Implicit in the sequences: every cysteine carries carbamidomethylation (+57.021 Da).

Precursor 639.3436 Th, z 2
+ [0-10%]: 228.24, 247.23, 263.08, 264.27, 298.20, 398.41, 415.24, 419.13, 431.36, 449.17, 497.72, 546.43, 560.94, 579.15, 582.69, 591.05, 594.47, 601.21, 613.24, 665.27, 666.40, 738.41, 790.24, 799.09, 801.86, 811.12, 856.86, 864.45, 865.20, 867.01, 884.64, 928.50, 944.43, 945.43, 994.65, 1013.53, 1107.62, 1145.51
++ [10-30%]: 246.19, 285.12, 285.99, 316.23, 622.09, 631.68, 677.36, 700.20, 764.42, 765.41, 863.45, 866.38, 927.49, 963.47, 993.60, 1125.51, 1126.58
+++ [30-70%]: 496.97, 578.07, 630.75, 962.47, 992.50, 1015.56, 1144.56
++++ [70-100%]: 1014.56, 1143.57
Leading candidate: K[+6.0201]ESYSVYVYK[+6.0201] - 99%
Elemental formula: C48[13C]12H88N12O18
What each peak is: 1143.57 (y9); 1014.56 (y8); 1144.56 (y9 iso1); 630.75 (precursor-H2O++); 962.47 (b8); 1015.56 (y8 iso1); 927.49 (y7); 316.23 (y2); 764.42 (y6); 1126.58 (y9-NH3); 246.19 (b2-H2O); 1125.51 (b9); 963.47 (b8 iso1); 863.45 (b7); 677.36 (y5); 765.41 (y6 iso1); 264.27 (b2); 928.50 (y7 iso1); 945.43 (b8-NH3); 944.43 (b8-H2O); 1107.62 (b9-H2O); 415.24 (y3); 298.20 (y2-H2O); 864.45 (b7 iso1); 601.21 (b5)

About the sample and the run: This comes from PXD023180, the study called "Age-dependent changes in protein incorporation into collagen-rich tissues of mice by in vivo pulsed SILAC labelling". Sample from Mus musculus. The sample: treatment: pulsed SILAC heavy lysine diet. Digestion enzyme: trypsin. Note that fragmentation was by CID. The fragment scans are low resolution (about ±0.5 m/z).